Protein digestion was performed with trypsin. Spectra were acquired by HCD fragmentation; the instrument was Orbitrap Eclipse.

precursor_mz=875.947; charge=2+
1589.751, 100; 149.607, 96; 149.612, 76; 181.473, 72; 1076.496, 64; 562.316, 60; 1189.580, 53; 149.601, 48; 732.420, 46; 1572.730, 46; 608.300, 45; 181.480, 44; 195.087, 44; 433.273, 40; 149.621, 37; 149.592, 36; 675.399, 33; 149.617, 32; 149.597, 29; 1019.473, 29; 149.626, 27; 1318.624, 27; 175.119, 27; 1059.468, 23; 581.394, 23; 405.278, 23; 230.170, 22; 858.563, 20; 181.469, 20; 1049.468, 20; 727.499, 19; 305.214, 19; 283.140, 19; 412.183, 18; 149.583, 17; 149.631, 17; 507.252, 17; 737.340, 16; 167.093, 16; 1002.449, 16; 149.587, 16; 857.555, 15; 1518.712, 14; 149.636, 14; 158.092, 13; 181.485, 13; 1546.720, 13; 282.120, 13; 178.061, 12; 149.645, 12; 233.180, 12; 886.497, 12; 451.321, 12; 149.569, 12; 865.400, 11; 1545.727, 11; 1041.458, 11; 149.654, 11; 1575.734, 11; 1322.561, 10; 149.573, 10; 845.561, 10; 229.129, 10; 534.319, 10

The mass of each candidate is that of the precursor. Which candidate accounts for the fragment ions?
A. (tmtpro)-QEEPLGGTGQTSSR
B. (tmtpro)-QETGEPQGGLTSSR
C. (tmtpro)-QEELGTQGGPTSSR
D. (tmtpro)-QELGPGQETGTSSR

Option: D; peptide: (tmtpro)-QELGPGQETGTSSR.

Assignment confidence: near certain, 99%
Ions assigned: 158.092 (y(1)-NH3+), 175.119 (y(1)+), 283.140 (internal PGQ), 305.214 (cleaved tag), 405.278 (a(1)+), 412.183 (internal PGQE), 433.273 (b(1)+), 507.252 (y(5)+), 534.319 (a(2)+), 562.316 (b(2)+), 608.300 (y(6)+), 675.399 (b(3)+), 732.420 (b(4)+), 737.340 (y(7)+), 865.400 (y(8)+), 886.497 (b(6)+), 1002.449 (y(10)-NH3+), 1019.473 (y(10)+), 1059.468 (y(11)-NH3+), 1076.496 (y(11)+), 1189.580 (y(12)+), 1318.624 (y(13)+)